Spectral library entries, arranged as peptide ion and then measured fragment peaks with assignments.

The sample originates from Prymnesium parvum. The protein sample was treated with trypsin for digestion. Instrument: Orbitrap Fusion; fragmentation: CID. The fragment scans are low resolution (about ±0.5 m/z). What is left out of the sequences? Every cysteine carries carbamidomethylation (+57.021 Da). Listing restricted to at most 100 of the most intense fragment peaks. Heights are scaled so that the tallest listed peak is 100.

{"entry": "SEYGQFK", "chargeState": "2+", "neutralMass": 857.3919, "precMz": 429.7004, "masses": [126.1,130.1,136.1,154.0,158.1,170.1,171.1,175.1,185.1,186.1,189.1,199.1,213.1,217.0,217.5,257.1,294.2,304.1,343.1,370.2,371.3,375.2,380.1,397.1,397.5,407.3,411.6,412.3,417.1,417.6,420.2,420.7,421.3,479.3,487.3,488.4,537.2,565.2,601.4,616.3,641.9,642.4,643.0,643.4,645.4,646.3,672.4,673.4,712.4], "heights": [3,1,2,6,1,2,5,2,3,2,20,2,2,48,2,1,3,2,1,1,2,2,8,1,1,1,3,2,1,1,5,16,2,14,2,3,1,1,2,2,3,100,1,1,4,1,2,2,1], "assignment": ["","","","","","","","","","","a2","","","b2","","","y2","","","","","","b3","","","","","","","","","precursor-H2O(2+)","","y4","","","","","","","","y5","","","","","","",""]}
Match confidence: 95%

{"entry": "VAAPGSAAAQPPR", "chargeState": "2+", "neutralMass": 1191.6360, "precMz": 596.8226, "masses": [175.3,200.3,209.1,218.1,225.1,226.1,242.2,243.2,288.0,310.3,325.1,355.2,356.2,357.1,369.3,369.9,370.3,375.1,401.1,423.2,425.4,444.7,464.2,464.5,465.4,467.3,476.2,476.7,477.1,479.2,481.2,482.1,483.2,487.5,497.0,497.3,498.3,505.1,511.5,511.8,512.2,518.1,533.3,540.2,543.3,554.4,560.2,561.9,562.9,565.1,568.2,568.6,569.5,578.8,579.4,579.9,580.3,585.2,587.8,588.2,588.8,591.0,609.3,621.6,625.2,626.2,639.4,640.4,660.3,661.3,662.3,696.3,710.5,711.7,716.1,729.2,730.2,741.3,748.6,749.3,751.3,752.3,809.5,809.8,824.4,825.3,825.7,838.4,839.4,876.5,880.4,881.5,951.5,952.5,958.5,975.5,976.5,991.3,1046.5,1047.5], "heights": [6,5,5,12,7,6,49,11,11,5,5,9,5,9,70,8,13,6,4,6,5,4,9,8,10,13,100,45,7,6,5,5,7,6,9,7,4,8,14,31,18,8,29,12,9,15,7,4,5,5,11,5,10,5,56,6,7,7,39,65,25,9,4,5,16,5,24,9,6,6,5,10,10,5,5,12,5,5,4,7,6,12,5,6,60,17,5,40,14,6,17,5,64,51,4,6,11,4,11,5], "assignment": ["","","","","","","b3","","","","","","","","y3","","","","","","","","","","b6-H2O","","y10(2+)","","","","","","b6","","","y4","","","","y11(2+)","","","","","","b7","","","","","y5","","","","","","","","","precursor-H2O(2+)","","","","","b8","b8+i","y6","y6+i","","","","b9","y7","y7+i","","","","","","","","","","","b10","b10+i","","","","","","","y10","","","","","","",""]}
Match confidence: 99%

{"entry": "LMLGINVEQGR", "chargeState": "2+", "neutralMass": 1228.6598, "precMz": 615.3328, "masses": [217.1,232.2,242.2,243.1,244.1,245.2,285.1,315.1,343.2,357.3,358.2,359.2,360.3,369.1,370.2,387.2,391.3,397.2,399.8,413.3,415.3,427.3,428.3,452.5,480.2,485.8,488.3,489.2,493.3,493.8,497.3,500.3,507.8,510.2,523.2,527.8,528.3,529.8,530.3,543.2,544.3,545.2,549.3,551.3,555.6,558.3,558.8,562.4,572.4,575.3,576.8,577.4,585.1,586.5,588.3,596.4,597.2,599.0,605.9,606.4,606.8,609.0,609.3,625.2,626.8,634.4,642.5,685.5,690.3,691.4,698.9,702.4,702.8,706.3,714.4,724.4,733.5,741.5,752.0,772.5,773.4,801.5,802.6,815.5,821.8,822.4,832.5,836.4,842.6,870.4,872.5,886.5,914.4,941.5,983.7,985.6,986.6,987.5,988.2,998.6], "heights": [21,11,6,7,4,37,3,4,4,4,10,4,21,3,7,5,8,3,3,3,10,3,11,5,5,3,3,54,89,5,5,21,3,3,6,4,41,15,6,4,4,3,6,3,5,3,11,4,5,3,3,5,3,4,33,4,10,4,38,23,10,4,4,6,9,6,10,3,9,7,4,100,4,3,3,16,6,16,4,8,5,24,6,25,3,7,7,4,4,11,78,4,7,5,3,74,12,16,3,15], "assignment": ["a2","y2","","","","b2","","","","","b3","","y3","","","a4","","b4-H2O","","","b4","","","","","","","y4","y9(2+)","","","a5","","","","","b5","","","","","","","","","","y10(2+)","","","","","","","","y5","","","","precursor-H2O(2+)","","","","","","","","b6","","","","","y6","","","","b7-NH3","","b7","","","","","","y7","","","","","","b8","y8","","","","","y9","y9+i","","","b9"]}
Match confidence: 99%